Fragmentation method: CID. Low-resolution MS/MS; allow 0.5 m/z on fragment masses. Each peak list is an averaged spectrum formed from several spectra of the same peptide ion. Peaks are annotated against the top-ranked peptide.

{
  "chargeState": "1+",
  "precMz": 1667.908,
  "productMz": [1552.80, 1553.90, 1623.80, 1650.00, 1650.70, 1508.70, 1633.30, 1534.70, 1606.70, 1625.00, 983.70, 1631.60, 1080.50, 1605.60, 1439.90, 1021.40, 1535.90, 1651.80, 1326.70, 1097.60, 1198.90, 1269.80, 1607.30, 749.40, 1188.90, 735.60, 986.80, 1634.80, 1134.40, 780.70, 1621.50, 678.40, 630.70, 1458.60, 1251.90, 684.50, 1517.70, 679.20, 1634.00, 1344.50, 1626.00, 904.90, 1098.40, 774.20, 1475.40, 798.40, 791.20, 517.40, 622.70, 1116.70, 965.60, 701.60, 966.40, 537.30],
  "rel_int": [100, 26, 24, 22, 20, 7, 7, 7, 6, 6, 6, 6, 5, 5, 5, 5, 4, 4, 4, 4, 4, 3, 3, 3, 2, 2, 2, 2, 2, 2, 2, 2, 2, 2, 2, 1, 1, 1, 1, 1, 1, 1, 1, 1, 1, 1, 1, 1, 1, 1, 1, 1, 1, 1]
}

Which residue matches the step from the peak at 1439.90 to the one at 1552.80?
The spacing of 112.90 matches leucine or isoleucine (L/I), whose residue mass is 113.08.

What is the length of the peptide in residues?
Peptide length = 17 residues.

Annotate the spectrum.
983.70 -> y10 | 1097.60 -> y11 | 1098.40 -> y11 M+1 | 1269.80 -> y13 | 1439.90 -> y15 | 1552.80 -> y16 | 1553.90 -> y16 M+1 | 1650.00 -> parent-H2O

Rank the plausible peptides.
{"DLLGATNPANALAGTLR": "firm"}

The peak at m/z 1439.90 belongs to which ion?
It is y15 at m/z 1439.90: the last 15 residues (LGATNPANALAGTLR), charge 1+.